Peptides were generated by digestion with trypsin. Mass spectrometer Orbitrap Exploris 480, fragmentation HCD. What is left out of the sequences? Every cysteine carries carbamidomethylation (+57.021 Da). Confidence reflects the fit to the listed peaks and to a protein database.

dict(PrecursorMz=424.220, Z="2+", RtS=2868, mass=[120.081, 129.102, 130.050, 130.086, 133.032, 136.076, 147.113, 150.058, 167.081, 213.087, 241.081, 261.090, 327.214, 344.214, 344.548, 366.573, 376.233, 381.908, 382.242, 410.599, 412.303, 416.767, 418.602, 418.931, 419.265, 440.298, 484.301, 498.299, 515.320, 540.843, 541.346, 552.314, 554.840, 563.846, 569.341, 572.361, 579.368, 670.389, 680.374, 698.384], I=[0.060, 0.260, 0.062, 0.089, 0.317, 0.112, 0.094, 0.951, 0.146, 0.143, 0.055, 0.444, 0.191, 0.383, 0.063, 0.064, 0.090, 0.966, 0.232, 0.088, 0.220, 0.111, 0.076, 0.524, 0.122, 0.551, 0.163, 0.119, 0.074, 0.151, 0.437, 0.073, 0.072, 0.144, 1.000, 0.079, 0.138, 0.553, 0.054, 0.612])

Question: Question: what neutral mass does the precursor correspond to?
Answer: 846.425 Da, where the mass equals 2 times (m/z − 1.00728).

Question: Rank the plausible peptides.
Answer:
1) RVALEEM (prob. 95%)

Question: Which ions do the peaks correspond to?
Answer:
- y1+, 150.058
- y2-H2O+, 261.090
- b3+, 327.214
- a4+, 412.303
- b4+, 440.298
- a5+, 541.346
- b5-NH3+, 552.314
- b5+, 569.341
- a6+, 670.389
- b6-H2O+, 680.374
- b6+, 698.384

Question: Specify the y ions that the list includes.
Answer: y1.

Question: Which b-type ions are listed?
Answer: b3, b4, b5 and b6.